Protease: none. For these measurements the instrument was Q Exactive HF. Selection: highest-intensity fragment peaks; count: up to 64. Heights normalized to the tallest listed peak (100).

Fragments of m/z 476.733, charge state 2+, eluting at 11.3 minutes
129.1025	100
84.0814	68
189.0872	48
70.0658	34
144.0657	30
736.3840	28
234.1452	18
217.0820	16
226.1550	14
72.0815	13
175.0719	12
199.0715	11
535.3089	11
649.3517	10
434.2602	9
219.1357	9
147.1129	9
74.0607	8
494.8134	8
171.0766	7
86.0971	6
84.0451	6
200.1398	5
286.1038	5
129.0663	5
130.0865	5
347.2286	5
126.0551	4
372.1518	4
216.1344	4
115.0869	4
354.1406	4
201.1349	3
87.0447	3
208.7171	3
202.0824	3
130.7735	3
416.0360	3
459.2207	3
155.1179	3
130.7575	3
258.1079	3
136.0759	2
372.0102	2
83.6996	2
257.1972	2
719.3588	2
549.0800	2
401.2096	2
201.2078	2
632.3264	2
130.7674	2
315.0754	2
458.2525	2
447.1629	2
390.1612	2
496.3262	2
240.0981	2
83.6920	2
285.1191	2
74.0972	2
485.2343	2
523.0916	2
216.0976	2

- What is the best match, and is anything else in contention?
  1. DTSNTSISK, probability 0.99

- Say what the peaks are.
  147.1129: y1
234.1452: y2
347.2286: y3
434.2602: y4
535.3089: y5
649.3517: y6
736.3840: y7
217.0820: b2
129.1025: y1-H2O
130.0865: y1-NH3
216.1344: y2-H2O
632.3264: y6-NH3
719.3588: y7-NH3
199.0715: b2-H2O
286.1038: b3-H2O
189.0872: a2
390.1612: internal SNTS
74.0607: imm. T
84.0814: imm. K-NH3
86.0971: imm. L/I

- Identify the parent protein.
  La-related protein 7 (LARP7, Q4G0J3), residues 242 to 250.

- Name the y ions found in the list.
  y1, y2, y3, y4, y5, y6 and y7.

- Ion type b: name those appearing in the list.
  b2.